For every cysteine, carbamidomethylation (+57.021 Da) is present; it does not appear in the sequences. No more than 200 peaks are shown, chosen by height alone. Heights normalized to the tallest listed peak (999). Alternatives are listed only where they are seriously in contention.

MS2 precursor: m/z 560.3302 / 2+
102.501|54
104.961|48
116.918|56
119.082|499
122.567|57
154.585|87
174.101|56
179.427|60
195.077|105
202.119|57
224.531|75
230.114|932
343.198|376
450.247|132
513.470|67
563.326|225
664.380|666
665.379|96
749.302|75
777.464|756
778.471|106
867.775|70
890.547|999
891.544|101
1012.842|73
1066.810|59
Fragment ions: y4 = 450.25, y5 = 563.33, y6 = 664.38, y7 = 777.46, y8 = 890.55, b2 = 230.11, b3 = 343.20, a2 = 202.12, y6 iso1 = 665.38, y7 iso1 = 778.47, y8 iso1 = 891.54
Leading candidate: TQLLTLFAGR (0.99)
Modified residues: none
Mass error: +0.9 ppm
Backbone bonds with an ion: 5 of 9
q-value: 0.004
Residues whose order the peaks leave open: T1-Q2, F7-R10

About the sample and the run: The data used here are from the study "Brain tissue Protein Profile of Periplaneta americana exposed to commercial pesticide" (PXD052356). Organism of origin: Periplaneta americana. Recorded for this sample: material: brain tissue; treatment: commercial pesticide (Laxman Rekha). enzyme=trypsin. The instrument was Q Exactive, and the fragmentation method was HCD.